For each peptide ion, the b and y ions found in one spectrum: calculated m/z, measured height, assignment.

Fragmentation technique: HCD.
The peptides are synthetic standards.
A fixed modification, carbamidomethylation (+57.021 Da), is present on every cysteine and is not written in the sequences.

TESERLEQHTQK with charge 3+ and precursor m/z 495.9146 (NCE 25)
147.113 1 y1
231.098 16 b2
275.171 1 y2
318.130 1 b3
321.172 1 y5(2+)
358.682 1 b6(2+)
376.219 2 y3
423.204 1 b7(2+)
513.278 2 y4
520.286 1 y8(2+)
555.762 2 b9(2+)
584.807 5 y9(2+)
606.286 1 b10(2+)
628.323 100 y10(2+)
641.337 1 y5
670.315 2 b11(2+)
692.844 15 y11(2+)
845.400 2 b7
973.458 1 b8

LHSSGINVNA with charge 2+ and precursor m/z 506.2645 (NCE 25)
204.098 49 y2
251.150 9 b2
303.166 7 y3
355.185 28 b7(2+)
404.719 27 b8(2+)
417.209 6 y4
461.741 9 b9(2+)
482.236 7 b5
595.320 36 b6
709.363 100 b7
808.431 72 b8
922.474 4 b9

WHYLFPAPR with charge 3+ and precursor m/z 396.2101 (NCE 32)
136.589 1 y2(2+)
175.119 16 y1
220.634 19 y4(2+)
272.172 35 y2
324.146 43 b2
343.209 21 y3
440.262 100 y4
487.209 52 b3
587.330 2 y5
600.293 12 b4
747.361 6 b5

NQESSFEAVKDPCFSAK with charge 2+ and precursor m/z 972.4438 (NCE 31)
147.113 9 y1
218.150 11 y2
243.109 38 b2
372.151 15 b3
452.250 11 y4
709.334 100 y6
824.361 18 y7
952.456 15 y8
1122.561 13 y10
1235.554 17 b11
1251.604 12 y11
1485.704 10 y13

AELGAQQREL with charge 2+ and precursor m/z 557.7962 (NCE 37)
132.102 1 y1
201.087 46 b2
314.171 2 b3
337.185 1 y5(2+)
371.193 2 b4
372.704 1 y6(2+)
417.246 8 y3
442.230 1 b5
457.756 1 y8(2+)
545.304 17 y4
673.363 21 y5
744.400 20 y6
801.421 100 y7
914.505 42 y8
1043.548 1 y9